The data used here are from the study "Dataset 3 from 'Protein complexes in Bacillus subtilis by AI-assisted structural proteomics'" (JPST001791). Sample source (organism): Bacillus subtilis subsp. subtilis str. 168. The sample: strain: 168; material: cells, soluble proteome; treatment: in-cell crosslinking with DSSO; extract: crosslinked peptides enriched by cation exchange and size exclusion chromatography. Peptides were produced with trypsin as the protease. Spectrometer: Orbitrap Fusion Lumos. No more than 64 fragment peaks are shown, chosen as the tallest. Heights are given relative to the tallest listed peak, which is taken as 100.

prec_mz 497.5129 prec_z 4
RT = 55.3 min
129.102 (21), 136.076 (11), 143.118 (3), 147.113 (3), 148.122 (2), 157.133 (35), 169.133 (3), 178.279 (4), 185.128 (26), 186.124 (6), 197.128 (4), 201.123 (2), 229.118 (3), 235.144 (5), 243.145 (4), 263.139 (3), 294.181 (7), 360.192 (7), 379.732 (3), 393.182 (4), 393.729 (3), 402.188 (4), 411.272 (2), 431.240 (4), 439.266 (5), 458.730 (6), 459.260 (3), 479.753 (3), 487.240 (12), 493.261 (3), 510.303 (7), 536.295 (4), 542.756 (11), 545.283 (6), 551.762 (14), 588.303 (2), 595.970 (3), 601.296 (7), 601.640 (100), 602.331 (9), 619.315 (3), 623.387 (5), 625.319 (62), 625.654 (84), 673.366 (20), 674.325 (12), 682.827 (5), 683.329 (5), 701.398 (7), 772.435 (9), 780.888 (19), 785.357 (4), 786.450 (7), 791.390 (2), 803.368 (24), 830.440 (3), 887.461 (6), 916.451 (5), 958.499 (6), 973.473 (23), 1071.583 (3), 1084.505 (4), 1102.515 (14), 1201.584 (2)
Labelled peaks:
y1 +K	147.113
y2 +F	294.181
y3 +H	431.240
y4 +N	545.283
y5 +E	674.325
y6 +E	803.368
y6^2	402.188
y7 +L	916.451
y7^2	458.730
y8 +G	973.473
y8^2	487.240
y9 +E	1102.515
y9^2	551.762
y10 +V	1201.584
y10^2	601.296
y11^2 +Y	682.827
y13^2 +PV	780.888
y16^3 +GGK	601.640
y17^3 +A	625.319
b2 +LA	185.128
b7	623.387
b8 +Y	786.450
b8^2	393.729
b11 +VEG	1071.583
b11^2	536.295
y1-H2O	129.102
y6-H2O	785.357
y6-H2O^2	393.182
y9-H2O	1084.505
y9-H2O^2	542.756
a2	157.133
prec-NH3^4	493.261
internal PV-CO	169.133
internal GK	186.124
internal PV	197.128
internal VE-CO	201.123
internal VE	229.118
internal VY-CO	235.144
internal GGK	243.145
internal VY	263.139
internal PVY	360.192
internal PVYV	459.260
internal PVYVE	588.303
imm Y	136.076
y17^3 M+1	625.654
y11^2 M+1	683.329
Putative IDs:
  LAGGKPVYVEGLEENHFK	99%
Elemental formula: C91H139N23O27; Precursor error: +0.7 ppm; Explained intensity: 86%; Bond coverage: 14 of 17; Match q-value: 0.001; From protein: Aspartate aminotransferase (aspB, P53001); Residues: 133-150; Neutral mass: 1986.022 Da; Residues whose order the peaks leave open: G3-K5, P6-V7